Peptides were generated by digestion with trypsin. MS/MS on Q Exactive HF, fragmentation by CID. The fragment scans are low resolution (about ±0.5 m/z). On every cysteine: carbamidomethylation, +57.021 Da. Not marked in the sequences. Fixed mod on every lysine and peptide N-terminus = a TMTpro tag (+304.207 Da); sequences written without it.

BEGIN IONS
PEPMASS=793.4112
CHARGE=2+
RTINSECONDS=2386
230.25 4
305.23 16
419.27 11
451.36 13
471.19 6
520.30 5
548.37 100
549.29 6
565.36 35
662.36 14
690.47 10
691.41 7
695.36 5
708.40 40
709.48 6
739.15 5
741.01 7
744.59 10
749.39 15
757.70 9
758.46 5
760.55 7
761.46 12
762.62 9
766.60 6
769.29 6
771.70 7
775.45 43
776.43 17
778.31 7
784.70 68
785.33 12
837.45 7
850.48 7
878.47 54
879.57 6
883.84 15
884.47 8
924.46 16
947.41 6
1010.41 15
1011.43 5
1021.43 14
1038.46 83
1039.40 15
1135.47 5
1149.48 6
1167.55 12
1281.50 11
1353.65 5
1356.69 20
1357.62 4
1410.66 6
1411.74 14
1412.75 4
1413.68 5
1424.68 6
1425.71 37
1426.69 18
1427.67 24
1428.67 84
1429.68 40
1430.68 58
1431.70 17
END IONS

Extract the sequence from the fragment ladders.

Precursor m/z 793.4112 at 2+ works out to 1584.808 Da neutral mass.

The y ladder begins at 19.018 (water plus a proton) and is read from the C-terminus:
y1 451.36: +432.34 = K(+304.21)
y2 548.37: +97.01 = P
y3 708.40: +160.03 = C(+57.02)
y4 837.45: +129.05 = E
y5 924.46: +87.01 = S
y7 1167.55: +243.09 = a gap that fits D + Q, or E + N, or G + W, or R + S (order open)
MH+ exceeds the last y ion by 418.27, corresponding to N with the terminal +304.21

b fragments, read from the N-terminus, starting with one proton (1.007):
b1 419.27: +418.26 = N with the terminal +304.21
b3 662.36: +243.09 = a gap that fits D + Q, or E + N, or G + W, or R + S (order open)
b4 749.39: +87.03 = S
b5 878.47: +129.08 = E
b7 1135.47: +257.00 = a gap that fits A + W, or C(+57.02) + P, or E + Q, or R + T (order open)
How far from the last b ion to MH+ minus water? 432.33 = K(+304.21)

These steps get as far as N(243.09 Da)SECPK, leaving the gaps open.

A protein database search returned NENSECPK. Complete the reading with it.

The gap of 243.09 is EN, calculated 243.086.
The whole peptide comes to 1584.806 Da, against 1584.808 measured.

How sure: very high, 99%
Interpreted peaks:
419.27 → b1
451.36 → y1
520.30 → a2
548.37 → y2
549.29 → y2+i
662.36 → b3
690.47 → y3-18
708.40 → y3
709.48 → y3+i
749.39 → b4
784.70 → precursor-18^2
837.45 → y4
850.48 → a5
878.47 → b5
879.57 → b5+i
924.46 → y5
1021.43 → b6-17
1038.46 → y6 or b6
1135.47 → b7
1149.48 → y7-18
1167.55 → y7